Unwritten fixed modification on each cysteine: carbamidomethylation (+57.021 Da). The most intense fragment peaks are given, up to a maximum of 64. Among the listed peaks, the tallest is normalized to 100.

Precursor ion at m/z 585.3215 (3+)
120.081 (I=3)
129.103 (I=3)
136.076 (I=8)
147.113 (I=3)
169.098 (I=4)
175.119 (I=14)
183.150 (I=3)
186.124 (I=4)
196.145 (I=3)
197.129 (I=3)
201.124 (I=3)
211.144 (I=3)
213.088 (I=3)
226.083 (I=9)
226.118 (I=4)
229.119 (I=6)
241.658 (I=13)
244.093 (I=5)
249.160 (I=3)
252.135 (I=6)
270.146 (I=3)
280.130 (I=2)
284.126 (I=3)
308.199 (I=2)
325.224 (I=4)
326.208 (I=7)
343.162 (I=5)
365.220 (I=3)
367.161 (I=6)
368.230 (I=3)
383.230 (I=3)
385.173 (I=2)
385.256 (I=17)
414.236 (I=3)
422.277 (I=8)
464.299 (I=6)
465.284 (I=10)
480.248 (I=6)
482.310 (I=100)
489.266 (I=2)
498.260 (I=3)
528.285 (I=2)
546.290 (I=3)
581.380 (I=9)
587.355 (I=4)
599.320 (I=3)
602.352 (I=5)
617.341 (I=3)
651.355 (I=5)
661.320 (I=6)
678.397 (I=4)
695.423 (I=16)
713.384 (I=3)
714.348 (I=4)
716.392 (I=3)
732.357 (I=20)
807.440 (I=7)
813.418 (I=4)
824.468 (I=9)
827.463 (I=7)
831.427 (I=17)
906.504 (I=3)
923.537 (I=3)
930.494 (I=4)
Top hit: DPATLYAVVENVPPLR
Probability correct: 0.99
Chemical formula: C80H128N20O24
Mass error: +0.9 ppm
Matched intensity: 80%
Cleavages seen: 13 of 15
Protein: Tumor necrosis factor receptor superfamily member 1A (TNFRSF1A, P19438)
Neutral mass: 1752.943 Da
Fragment annotation: {"482.310": "y4+", "732.357": "b7+", "385.256": "y3+", "831.427": "b8+", "695.423": "y6+", "175.119": "y1+", "241.658": "y4++", "465.284": "y4-NH3+", "581.380": "y5+", "824.468": "y7+", "226.083": "internal-EN-H2O", "136.076": "immonium Y", "807.440": "y7-NH3+", "661.320": "b6+", "252.135": "internal-PAT-H2O", "229.119": "internal-VE", "367.161": "b4-H2O+", "480.248": "b5-H2O+", "464.299": "y4-H2O+", "244.093": "internal-EN", "343.162": "internal-VEN", "714.348": "b7-H2O+", "169.098": "internal-PA", "813.418": "b8-H2O+", "678.397": "y6-NH3+", "930.494": "b9+", "201.124": "internal-VE-CO", "923.537": "y8+", "211.144": "internal-PL", "270.146": "internal-PAT", "383.230": "internal-PATL", "368.230": "y3-NH3+", "183.150": "internal-PL-CO", "284.126": "b3+", "546.290": "internal-PATLY", "213.088": "b2+", "197.129": "internal-VP", "906.504": "y8-NH3+", "498.260": "b5+", "308.199": "internal-PPL", "385.173": "b4+"}

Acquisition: The specimen is from Homo sapiens. Acquired with HCD fragmentation.